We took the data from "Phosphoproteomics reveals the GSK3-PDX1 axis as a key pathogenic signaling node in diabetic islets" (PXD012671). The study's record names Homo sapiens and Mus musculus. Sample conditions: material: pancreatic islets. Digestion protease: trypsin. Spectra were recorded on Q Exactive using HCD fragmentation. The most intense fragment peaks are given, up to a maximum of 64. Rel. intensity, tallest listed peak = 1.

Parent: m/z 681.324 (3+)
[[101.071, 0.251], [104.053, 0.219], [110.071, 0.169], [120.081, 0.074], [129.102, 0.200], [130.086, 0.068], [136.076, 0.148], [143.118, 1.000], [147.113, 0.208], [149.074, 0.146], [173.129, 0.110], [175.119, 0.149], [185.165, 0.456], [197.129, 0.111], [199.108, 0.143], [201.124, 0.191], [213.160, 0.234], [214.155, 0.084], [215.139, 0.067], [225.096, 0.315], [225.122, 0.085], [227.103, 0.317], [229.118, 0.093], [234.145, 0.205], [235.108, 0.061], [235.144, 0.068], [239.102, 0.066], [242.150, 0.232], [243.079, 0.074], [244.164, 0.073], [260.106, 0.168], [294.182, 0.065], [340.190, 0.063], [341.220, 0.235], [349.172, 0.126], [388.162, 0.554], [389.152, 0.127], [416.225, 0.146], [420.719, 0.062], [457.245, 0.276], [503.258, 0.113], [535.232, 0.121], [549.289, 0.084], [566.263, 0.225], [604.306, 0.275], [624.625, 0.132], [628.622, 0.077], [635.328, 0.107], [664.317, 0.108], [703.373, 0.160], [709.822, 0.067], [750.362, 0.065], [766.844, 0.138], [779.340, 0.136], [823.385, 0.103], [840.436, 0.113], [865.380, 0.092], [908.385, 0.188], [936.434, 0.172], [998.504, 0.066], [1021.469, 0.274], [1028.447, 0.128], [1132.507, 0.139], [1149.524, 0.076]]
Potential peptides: {"(+57.02)-IPEINSSDMSAHVTSPSGR": "85%"}
Formula: C83H136N26O32S | Monoisotopic mass: 2040.9535 Da | Explained intensity: 29% | Bonds covered: 11 of 18 | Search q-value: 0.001 | Protein match: Filamin-B (FLNB, O75369) | Position in protein: 2121-2139 | Residues whose order the peaks leave open: P2-E3, S6-M9, S10-A11, P16-G18
Marked peaks:
[[101.071, 0.251] (unknown), [104.053, 0.219] (imm(M)), [110.071, 0.169] (imm(H)), [120.081, 0.074] (unknown), [129.102, 0.200] (unknown), [130.086, 0.068] (unknown), [136.076, 0.148] (unknown), [143.118, 1.000] (a1), [147.113, 0.208] (unknown), [149.074, 0.146] (unknown), [173.129, 0.110] (unknown), [175.119, 0.149] (y1), [185.165, 0.456] (unknown), [197.129, 0.111] (unknown), [199.108, 0.143] (unknown), [201.124, 0.191] (unknown), [213.160, 0.234] (unknown), [214.155, 0.084] (unknown), [215.139, 0.067] (unknown), [225.096, 0.315] (unknown), [225.122, 0.085] (unknown), [227.103, 0.317] (unknown), [229.118, 0.093] (unknown), [234.145, 0.205] (unknown), [235.108, 0.061] (unknown), [235.144, 0.068] (unknown), [239.102, 0.066] (unknown), [242.150, 0.232] (unknown), [243.079, 0.074] (unknown), [244.164, 0.073] (unknown), [260.106, 0.168] (unknown), [294.182, 0.065] (unknown), [340.190, 0.063] (unknown), [341.220, 0.235] (unknown), [349.172, 0.126] (unknown), [388.162, 0.554] (unknown), [389.152, 0.127] (unknown), [416.225, 0.146] (y4), [420.719, 0.062] (y8++), [457.245, 0.276] (unknown), [503.258, 0.113] (y5), [535.232, 0.121] (unknown), [549.289, 0.084] (unknown), [566.263, 0.225] (unknown), [604.306, 0.275] (y6), [624.625, 0.132] (y18+++), [628.622, 0.077] (unknown), [635.328, 0.107] (unknown), [664.317, 0.108] (unknown), [703.373, 0.160] (y7), [709.822, 0.067] (y14++), [750.362, 0.065] (unknown), [766.844, 0.138] (y15++), [779.340, 0.136] (unknown), [823.385, 0.103] (y16++), [840.436, 0.113] (y8), [865.380, 0.092] (unknown), [908.385, 0.188] (unknown), [936.434, 0.172] (y18++), [998.504, 0.066] (y10), [1021.469, 0.274] (unknown), [1028.447, 0.128] (unknown), [1132.507, 0.139] (unknown), [1149.524, 0.076] (unknown)]